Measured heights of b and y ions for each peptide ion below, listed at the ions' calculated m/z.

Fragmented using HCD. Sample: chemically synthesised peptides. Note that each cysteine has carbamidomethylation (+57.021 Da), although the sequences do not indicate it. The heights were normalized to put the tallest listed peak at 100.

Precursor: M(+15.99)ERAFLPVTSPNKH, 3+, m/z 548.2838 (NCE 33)
BEGIN PEAKS
[156.077,28] y1
[248.137,6] y4^2
[284.172,7] y2
[291.653,6] y5^2
[326.150,9] b5^2
[342.177,6] y6^2
[382.692,17] b6^2
[391.711,1] y7^2
[398.215,4] y3
[431.218,30] b7^2
[433.186,1] b3
[440.238,28] y8^2
[495.267,35] y4
[496.780,1] y9^2
[504.223,6] b4
[531.276,2] b9^2
[582.299,17] y5
[651.292,52] b5
[683.347,46] y6
[764.376,100] b6
[782.416,12] y7
[879.468,19] y8
[960.497,6] b8
END PEAKS

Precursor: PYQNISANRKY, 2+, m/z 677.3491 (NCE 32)
BEGIN PEAKS
[182.081,4] y1
[261.123,48] b2
[310.176,4] y2
[389.182,39] b3
[466.277,4] y3
[483.262,2] y8^2
[503.225,30] b4
[547.291,22] y9^2
[580.320,11] y4
[586.812,15] b10^2
[616.309,15] b5
[628.823,30] y10^2
[651.357,17] y5
[703.341,4] b6
[738.389,100] y6
[851.473,33] y7
[965.516,61] y8
[1044.522,2] b9
[1093.575,50] y9
[1256.638,17] y10
END PEAKS

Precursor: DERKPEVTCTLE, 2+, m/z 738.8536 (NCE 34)
BEGIN PEAKS
[148.060,60] y1
[245.077,20] b2
[261.145,100] y2
[362.192,18] y3
[378.188,10] b6^2
[401.178,46] b3
[427.722,23] b7^2
[478.246,49] b8^2
[522.223,16] y4
[529.273,61] b4
[558.261,58] b9^2
[608.785,68] b10^2
[616.819,5] y10^2
[623.271,5] y5
[626.326,4] b5
[665.327,22] b11^2
[681.340,19] y11^2
[755.368,74] b6
[854.437,60] b7
[948.434,5] y8
[955.484,39] b8
[1076.529,3] y9
[1115.515,13] b9
[1216.563,11] b10
END PEAKS

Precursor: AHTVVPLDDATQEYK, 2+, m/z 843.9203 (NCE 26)
BEGIN PEAKS
[209.103,35] b2
[310.151,17] b3
[310.176,3] y2
[409.219,21] b4
[508.288,45] b5
[739.362,3] y6
[808.402,3] y14^2
[833.452,2] b8
[854.389,3] y7
[969.416,2] y8
[1082.500,2] y9
[1179.553,100] y10
[1278.621,22] y11
[1377.690,16] y12
[1478.737,26] y13
END PEAKS

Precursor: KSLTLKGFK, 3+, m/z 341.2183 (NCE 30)
BEGIN PEAKS
[147.113,47] y1
[216.134,4] b2
[240.152,6] y4^2
[294.181,30] y2
[296.694,4] y5^2
[329.218,6] b3
[347.218,21] y6^2
[351.203,100] y3
[403.760,11] y7^2
[430.266,9] b4
[438.271,19] b8^2
[447.276,26] y8^2
[479.298,57] y4
[543.350,4] b5
[592.382,28] y5
[693.429,85] y6
END PEAKS

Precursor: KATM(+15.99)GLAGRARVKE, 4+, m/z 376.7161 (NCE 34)
BEGIN PEAKS
[148.060,5] y1
[200.139,6] b2
[224.615,1] b4^2
[253.126,1] b5^2
[276.155,2] y2
[296.179,2] y8^3
[301.187,12] b3
[333.873,2] y9^3
[352.881,2] y10^3
[375.224,2] y3
[401.892,1] y11^3
[408.246,15] y7^2
[435.575,4] y12^3
[443.764,100] y8^2
[459.254,1] y13^3
[500.307,17] y9^2
[505.244,7] b5
[528.817,65] y10^2
[602.335,13] y11^2
[652.859,3] y12^2
END PEAKS

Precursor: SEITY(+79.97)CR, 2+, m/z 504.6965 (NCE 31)
BEGIN PEAKS
[175.119,5] y1
[217.082,51] b2
[330.166,2] b3
[335.150,8] y2
[340.117,7] y4^2
[396.659,11] y5^2
[431.214,1] b4
[578.179,28] y3
[679.227,100] y4
[792.311,71] y5
END PEAKS

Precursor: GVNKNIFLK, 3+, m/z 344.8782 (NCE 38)
BEGIN PEAKS
[147.113,100] y1
[157.097,20] b2
[260.197,53] y2
[271.140,13] b3
[399.235,4] b4
[407.265,31] y3
[513.278,29] b5
[520.349,7] y4
[626.362,3] b6
[634.392,6] y5
[762.487,2] y6
END PEAKS

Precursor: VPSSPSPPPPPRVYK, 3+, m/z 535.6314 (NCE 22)
BEGIN PEAKS
[197.128,21] b2
[284.160,5] b3
[371.193,16] b4
[428.756,12] y7^2
[477.282,12] y8^2
[525.808,100] y9^2
[555.277,47] b6
[569.324,7] y10^2
[617.851,63] y11^2
[652.330,16] b7
[661.367,21] y12^2
[662.398,19] y5
[704.883,100] y13^2
[729.891,9] b14^2
[753.409,49] y14^2
[759.451,49] y6
[856.504,67] y7
[953.557,26] y8
END PEAKS

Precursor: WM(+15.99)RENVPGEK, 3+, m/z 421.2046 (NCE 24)
BEGIN PEAKS
[147.113,8] y1
[215.618,26] y4^2
[265.153,1] y5^2
[276.155,3] y2
[310.136,1] b4^2
[333.177,9] y3
[367.158,15] b5^2
[416.692,10] b6^2
[430.230,100] y4
[464.746,11] y8^2
[493.729,1] b8^2
[529.298,3] y5
[538.264,71] y9^2
[558.251,2] b9^2
[619.266,2] b4
[643.341,1] y6
[733.309,16] b5
[832.377,8] b6
END PEAKS

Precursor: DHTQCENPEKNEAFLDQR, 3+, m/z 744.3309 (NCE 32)
BEGIN PEAKS
[175.119,18] y1
[253.093,73] b2
[303.178,100] y2
[354.141,13] b3
[418.204,7] y3
[482.199,10] b4
[531.289,11] y4
[560.791,5] y9^2
[673.839,7] y11^2
[678.357,18] y5
[749.394,31] y6
[771.273,7] b6
[875.397,7] y14^2
[878.437,20] y7
[885.316,25] b7
[939.426,6] y15^2
[989.950,18] y16^2
[992.480,40] y8
[1111.411,6] b9
[1120.575,16] y9
[1346.670,13] y11
END PEAKS